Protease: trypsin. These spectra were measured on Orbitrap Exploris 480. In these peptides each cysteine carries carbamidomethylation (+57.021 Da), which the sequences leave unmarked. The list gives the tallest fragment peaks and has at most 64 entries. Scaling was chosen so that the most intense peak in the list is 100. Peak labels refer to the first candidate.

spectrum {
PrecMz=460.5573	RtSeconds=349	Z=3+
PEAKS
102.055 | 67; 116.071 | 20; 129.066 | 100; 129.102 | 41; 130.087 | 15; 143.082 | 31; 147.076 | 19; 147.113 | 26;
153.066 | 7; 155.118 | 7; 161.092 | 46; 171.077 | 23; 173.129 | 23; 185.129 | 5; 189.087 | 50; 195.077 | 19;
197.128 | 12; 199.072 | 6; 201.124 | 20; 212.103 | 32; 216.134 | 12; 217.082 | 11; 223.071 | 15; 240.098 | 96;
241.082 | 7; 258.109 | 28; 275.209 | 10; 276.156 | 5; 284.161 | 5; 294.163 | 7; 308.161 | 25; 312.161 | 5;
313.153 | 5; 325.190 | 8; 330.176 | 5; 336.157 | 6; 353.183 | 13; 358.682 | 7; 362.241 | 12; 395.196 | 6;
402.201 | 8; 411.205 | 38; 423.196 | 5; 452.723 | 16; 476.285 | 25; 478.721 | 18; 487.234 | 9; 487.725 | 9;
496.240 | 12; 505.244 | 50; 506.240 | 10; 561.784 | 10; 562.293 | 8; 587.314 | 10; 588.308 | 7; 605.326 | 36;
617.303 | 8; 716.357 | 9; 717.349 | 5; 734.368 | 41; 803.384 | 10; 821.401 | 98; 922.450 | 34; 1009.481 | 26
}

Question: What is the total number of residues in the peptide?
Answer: The peptide is 12 residues long.

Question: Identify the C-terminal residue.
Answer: K (lysine).

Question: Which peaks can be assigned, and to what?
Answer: 147.113: y1 +K | 275.209: y2 +K | 362.241: y3 +S | 476.285: y4 +N | 605.326: y5 +E | 734.368: y6 +E | 821.401: y7 +S | 411.205: y7(2+) | 922.450: y8 +T | 1009.481: y9 +S | 505.244: y9(2+) | 561.784: y10(2+) +L | 258.109: b2 +EQ | 129.102: y1-H2O | 130.087: y1-NH3 | 587.314: y5-H2O | 294.163: y5-H2O(2+) | 716.357: y6-H2O | 717.349: y6-NH3 | 358.682: y6-H2O(2+) | 803.384: y7-H2O | 402.201: y7-H2O(2+) | 452.723: y8-H2O(2+) | 496.240: y9-H2O(2+) | 617.303: y11-NH3(2+) | 240.098: b2-H2O | 241.082: b2-NH3 | 353.183: b3-H2O | 102.055: a1 | 161.092: ST-CO internal | 171.077: ST-H2O internal | 173.129: LS-CO internal | 189.087: ST internal | 199.072: SE-H2O internal | 201.124: LS internal | 216.134: SK internal | 217.082: SE internal | 330.176: NSK internal

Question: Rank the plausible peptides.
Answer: EQLSTSEENSKK
How sure: highly likely, 90%

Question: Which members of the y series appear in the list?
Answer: y1, y2, y3, y4, y5, y6, y7, y8, y9 and y10.

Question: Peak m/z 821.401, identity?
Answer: mz=821.401; ion=y7; description=the last 7 residues (SEENSKK), charge 1+

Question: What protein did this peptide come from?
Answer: Alpha-S2-casein (CSN1S2, P02663, Bos taurus), residues 141 to 152.